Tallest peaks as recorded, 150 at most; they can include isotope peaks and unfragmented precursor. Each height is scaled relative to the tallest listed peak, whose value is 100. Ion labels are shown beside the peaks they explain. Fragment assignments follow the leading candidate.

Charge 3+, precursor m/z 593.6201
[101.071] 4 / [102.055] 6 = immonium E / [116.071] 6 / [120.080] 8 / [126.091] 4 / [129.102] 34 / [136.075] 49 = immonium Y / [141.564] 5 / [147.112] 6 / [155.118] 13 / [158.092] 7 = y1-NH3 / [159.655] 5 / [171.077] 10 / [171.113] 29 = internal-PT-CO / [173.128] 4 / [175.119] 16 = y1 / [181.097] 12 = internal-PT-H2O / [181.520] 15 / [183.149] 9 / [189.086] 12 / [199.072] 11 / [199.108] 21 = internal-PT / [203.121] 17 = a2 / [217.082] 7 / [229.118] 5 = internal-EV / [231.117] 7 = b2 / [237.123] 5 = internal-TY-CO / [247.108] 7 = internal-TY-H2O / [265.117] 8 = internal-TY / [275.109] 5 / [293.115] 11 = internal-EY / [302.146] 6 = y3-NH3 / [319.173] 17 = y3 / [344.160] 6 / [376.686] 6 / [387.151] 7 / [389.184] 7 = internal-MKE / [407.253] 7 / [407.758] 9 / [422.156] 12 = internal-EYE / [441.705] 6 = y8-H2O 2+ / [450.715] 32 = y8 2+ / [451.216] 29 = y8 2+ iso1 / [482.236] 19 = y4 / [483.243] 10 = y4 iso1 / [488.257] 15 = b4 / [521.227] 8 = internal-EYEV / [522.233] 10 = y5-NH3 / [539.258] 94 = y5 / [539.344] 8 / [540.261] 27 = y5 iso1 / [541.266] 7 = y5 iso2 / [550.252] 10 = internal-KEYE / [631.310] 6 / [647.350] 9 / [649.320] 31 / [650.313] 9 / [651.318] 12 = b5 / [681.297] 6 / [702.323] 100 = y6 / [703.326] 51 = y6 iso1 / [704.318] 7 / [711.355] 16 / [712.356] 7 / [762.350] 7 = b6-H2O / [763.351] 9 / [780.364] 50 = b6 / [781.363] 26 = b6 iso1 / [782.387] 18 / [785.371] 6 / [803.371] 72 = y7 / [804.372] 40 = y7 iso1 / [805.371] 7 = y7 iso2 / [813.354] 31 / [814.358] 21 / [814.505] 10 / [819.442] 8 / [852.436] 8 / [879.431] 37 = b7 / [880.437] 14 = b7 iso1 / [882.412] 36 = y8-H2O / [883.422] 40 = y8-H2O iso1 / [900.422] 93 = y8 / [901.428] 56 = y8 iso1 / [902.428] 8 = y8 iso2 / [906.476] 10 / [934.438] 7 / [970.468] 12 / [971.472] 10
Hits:
1. VMKEYEVPTYGYGSR, very strong, 99%
Modified residues: none | Molecular formula: C80H119N19O25S | Theoretical neutral mass: 1777.8345 Da | Precursor mass error: +2.2 ppm | Share of listed intensity explained: 72% | Species: Toxoplasma gondii | Residues the ladder does not order: V1-M2, K3-E4, G13-S14

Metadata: Material from Toxoplasma gondii ME49 was analysed. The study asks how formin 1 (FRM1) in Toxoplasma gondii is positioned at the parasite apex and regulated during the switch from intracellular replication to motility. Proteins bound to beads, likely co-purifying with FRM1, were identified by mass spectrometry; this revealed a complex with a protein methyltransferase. Sample conditions: strain: ME49; extract: in-gel tryptic digest. Protease: trypsin. For these measurements the instrument was Orbitrap Eclipse.